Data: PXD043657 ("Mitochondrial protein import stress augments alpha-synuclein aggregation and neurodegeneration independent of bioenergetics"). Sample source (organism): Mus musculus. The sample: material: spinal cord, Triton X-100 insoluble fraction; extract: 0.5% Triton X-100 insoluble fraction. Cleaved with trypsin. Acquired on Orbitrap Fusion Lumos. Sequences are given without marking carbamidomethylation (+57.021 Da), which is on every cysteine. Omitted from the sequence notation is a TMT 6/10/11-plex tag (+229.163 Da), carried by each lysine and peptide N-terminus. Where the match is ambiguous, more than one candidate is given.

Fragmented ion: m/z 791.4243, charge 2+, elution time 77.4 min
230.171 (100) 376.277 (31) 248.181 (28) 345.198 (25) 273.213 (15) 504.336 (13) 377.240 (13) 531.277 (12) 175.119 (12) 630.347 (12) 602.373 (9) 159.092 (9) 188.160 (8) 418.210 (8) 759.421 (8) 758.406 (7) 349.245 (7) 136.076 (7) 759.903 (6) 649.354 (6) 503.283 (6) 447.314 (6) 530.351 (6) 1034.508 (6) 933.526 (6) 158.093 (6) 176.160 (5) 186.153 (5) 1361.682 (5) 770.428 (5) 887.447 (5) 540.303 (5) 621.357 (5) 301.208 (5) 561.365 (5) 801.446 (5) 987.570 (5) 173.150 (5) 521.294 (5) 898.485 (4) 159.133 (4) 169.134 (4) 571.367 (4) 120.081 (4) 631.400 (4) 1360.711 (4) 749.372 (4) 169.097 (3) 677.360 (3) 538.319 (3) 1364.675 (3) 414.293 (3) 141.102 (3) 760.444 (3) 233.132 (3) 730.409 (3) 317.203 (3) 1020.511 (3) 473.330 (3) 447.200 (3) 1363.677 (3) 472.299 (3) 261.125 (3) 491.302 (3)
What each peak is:
- tag ion, 230.171
- y1, 376.277
- b1, 345.198
- b2, 531.277
- b3, 630.347
- immonium W, 159.092
- parent-CH4SO++, 759.421
- b4, 758.406
- a2, 503.283
- y2, 447.314
- y3-CH4SO, 530.351
- b5, 887.447
- y7-CH4SO, 987.570
- y4-CH4SO, 631.400
- y5-CH4SO, 760.444
- a4, 730.409
- a1, 317.203
Proposed sequence: DWVQETM(ox)AK, 99%
Modified residues: oxidation on M7
Mass error: +4.2 ppm
Bond coverage: 7 of 8
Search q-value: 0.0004
Species: Mus musculus
Order not shown by the fragments: T6-M7